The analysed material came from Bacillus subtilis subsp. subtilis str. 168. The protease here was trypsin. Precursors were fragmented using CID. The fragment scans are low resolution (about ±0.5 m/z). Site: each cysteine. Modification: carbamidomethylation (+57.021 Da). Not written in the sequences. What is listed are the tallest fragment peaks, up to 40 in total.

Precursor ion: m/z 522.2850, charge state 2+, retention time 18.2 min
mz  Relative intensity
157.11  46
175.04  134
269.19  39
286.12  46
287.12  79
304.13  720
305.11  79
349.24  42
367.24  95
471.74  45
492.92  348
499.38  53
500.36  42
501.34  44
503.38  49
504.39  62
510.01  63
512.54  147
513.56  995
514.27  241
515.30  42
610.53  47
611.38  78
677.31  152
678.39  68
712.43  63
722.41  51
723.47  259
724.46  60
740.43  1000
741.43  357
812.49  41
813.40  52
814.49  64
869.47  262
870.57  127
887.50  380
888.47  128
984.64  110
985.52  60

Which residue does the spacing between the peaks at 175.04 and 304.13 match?
The step is 129.09; glutamate (E) has residue mass 129.04 and matches it.

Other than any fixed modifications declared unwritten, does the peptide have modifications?
No reportable modification.

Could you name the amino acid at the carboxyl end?
Arginine [R].

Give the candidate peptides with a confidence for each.
RPIPFEER
P(correct): 99%

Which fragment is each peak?
157.11 is y1-H2O, 175.04 is y1, 286.12 is y2-H2O, 287.12 is y2-NH3, 304.13 is y2, 349.24 is b3-H2O, 367.24 is b3, 513.56 is p-H2O²⁺, 514.27 is p-NH3²⁺, 611.38 is b5, 677.31 is y5, 678.39 is y5 iso1, 712.43 is a6, 722.41 is b6-H2O, 723.47 is b6-NH3, 724.46 is b6-NH3 iso1, 740.43 is b6, 741.43 is b6 iso1, 869.47 is b7, 870.57 is b7 iso1, 887.50 is y7, 888.47 is y7 iso1

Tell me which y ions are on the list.
y1, y2, y5 and y7.

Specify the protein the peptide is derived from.
5-methyltetrahydropteroyltriglutamate--homocysteine methyltransferase (metE, P80877), residues 410 to 417.

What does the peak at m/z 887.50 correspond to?
Ion y7 is the peak at m/z 887.50: the last 7 residues (PIPFEER), charge 1+.

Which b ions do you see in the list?
b3, b5, b6 and b7.